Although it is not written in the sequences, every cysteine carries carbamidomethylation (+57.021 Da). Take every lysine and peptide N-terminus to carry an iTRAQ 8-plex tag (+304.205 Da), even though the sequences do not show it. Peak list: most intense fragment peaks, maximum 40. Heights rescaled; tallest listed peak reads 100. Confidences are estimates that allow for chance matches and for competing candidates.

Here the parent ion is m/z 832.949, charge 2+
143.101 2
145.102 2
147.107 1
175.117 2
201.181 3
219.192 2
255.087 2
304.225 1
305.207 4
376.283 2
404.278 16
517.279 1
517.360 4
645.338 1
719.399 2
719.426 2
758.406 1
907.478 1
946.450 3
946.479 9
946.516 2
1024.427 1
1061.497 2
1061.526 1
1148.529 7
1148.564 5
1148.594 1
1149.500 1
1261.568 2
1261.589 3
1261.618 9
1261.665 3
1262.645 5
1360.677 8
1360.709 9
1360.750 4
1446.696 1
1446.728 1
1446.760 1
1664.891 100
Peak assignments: y1 = 175.12; y5 = 517.28; y6 = 645.34; y7 = 758.41; y9 = 946.48; y10 = 1061.50; y11 = 1148.53; y12 = 1261.62; b1 = 404.28; b2 = 517.36; b4 = 719.43; b6 = 907.48; a1 = 376.28; p = 1664.89
Top candidate: VISDGMLQAAAER
Chance of being right: 0.99
PTMs: only the fixed ones
Elemental formula: C63[13C]7H121N20[15N]O23S
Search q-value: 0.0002
Precursor neutral mass: 1663.883 Da

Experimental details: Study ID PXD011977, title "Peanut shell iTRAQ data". organism=Arachis hypogaea. Proteolytic enzyme: trypsin. The mass spectrometer was TripleTOF 5600.